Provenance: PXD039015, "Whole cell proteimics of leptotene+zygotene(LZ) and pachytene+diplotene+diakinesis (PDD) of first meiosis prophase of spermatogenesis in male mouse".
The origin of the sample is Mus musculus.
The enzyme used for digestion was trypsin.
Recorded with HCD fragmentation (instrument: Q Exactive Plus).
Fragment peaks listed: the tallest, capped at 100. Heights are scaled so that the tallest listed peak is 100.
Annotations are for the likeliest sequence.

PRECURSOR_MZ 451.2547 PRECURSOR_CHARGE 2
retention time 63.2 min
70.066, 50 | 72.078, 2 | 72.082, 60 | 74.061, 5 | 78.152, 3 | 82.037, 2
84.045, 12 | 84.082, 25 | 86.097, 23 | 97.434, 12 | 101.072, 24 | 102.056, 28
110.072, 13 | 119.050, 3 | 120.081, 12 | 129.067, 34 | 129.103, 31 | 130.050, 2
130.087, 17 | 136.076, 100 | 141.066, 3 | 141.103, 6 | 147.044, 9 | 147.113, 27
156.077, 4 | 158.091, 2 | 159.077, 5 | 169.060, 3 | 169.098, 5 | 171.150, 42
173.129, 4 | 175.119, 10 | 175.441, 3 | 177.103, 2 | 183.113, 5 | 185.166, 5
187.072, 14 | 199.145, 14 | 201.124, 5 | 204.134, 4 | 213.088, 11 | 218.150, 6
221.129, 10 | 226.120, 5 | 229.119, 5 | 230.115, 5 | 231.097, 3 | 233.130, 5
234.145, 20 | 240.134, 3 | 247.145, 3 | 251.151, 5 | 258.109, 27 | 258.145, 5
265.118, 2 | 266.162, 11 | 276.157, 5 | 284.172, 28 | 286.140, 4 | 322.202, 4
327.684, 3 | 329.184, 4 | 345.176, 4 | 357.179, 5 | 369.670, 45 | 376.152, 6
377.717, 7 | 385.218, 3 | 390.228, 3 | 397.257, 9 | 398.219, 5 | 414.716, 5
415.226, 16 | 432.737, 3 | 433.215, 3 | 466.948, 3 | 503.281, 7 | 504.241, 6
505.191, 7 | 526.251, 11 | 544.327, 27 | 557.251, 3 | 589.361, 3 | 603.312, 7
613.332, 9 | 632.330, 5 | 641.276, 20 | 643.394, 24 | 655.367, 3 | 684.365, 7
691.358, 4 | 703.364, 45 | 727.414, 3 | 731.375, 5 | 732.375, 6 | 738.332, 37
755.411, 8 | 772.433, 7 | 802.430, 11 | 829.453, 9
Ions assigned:
ion	m/z
immonium V	72.082
y6	703.364
a2	171.150
y1-18	129.103
immonium E	102.056
y1	147.113
immonium K-17	84.082
immonium L/I	86.097
y1-17	130.087
b2	199.145
immonium E-18	84.045
y7	802.430
y4	503.281
int ENL	357.179
y2-18	258.145
y2	276.157
y5	632.330
Best hit: VVAENLEK - 95%
PTMs: none
Formula: C39H68N10O14
Calculated monoisotopic mass: 900.4916 Da
Precursor mass error: +3.5 ppm
Cleavages seen: 6 of 7
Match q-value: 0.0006
Protein match: Beclin-1 (Becn1, O88597)
Order taken from the database: N5-L6
Apparently also in the isolation window: YPDYESK, charge 2, m/z 451.20; its peaks: y2 234.145, b3 376.152, y4 526.251, y5 641.276, y6 738.332